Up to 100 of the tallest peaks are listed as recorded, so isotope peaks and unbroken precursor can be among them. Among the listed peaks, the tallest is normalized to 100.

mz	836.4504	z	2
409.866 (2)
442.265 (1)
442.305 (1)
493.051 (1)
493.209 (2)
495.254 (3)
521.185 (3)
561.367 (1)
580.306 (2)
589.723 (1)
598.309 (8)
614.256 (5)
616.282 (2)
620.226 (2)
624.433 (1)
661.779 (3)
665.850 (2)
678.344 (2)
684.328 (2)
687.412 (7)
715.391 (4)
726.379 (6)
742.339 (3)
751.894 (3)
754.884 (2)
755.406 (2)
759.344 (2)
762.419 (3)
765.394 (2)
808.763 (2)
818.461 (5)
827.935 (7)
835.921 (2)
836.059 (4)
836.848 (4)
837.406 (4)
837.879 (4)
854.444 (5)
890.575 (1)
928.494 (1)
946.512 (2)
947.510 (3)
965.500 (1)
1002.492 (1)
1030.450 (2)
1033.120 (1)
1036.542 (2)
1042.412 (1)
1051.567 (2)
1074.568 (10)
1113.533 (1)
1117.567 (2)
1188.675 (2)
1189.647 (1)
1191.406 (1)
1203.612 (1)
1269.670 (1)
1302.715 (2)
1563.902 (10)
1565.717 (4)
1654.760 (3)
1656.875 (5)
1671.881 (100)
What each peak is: 687.412 (y5), 818.461 (y6), 946.512 (y7), 1074.568 (y8), 715.391 (y11(2+)), 598.309 (b5), 726.379 (b6), 854.444 (b7), 1113.533 (b9), 580.306 (b5-H2O), 827.935 (precursor-NH3(2+)), 1671.881 (precursor)
Assignment: LEQNLQQMQAK[hydroxyisobutyryl]VR - 85%
Mods: hydroxyisobutyrylation on K11 | Molecular formula: C70H122N22O23S | Theoretical neutral mass: 1670.8774 Da | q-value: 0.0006 | From protein: Nucleoprotein TPR (Tpr, F6ZDS4) | Residues: 1360-1372 | Taxon: Mus musculus | Measured neutral mass: 1670.886 Da | Order not shown by the fragments: L1-E2, Q3-L5, A10-R13

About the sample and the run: The specimen is from Mus musculus. The sample: material: kidney. Protease used: trypsin. Instrument used: timsTOF Pro. These are deconvoluted peaks, so an ion of higher charge, the precursor included, can appear at its 1+ m/z.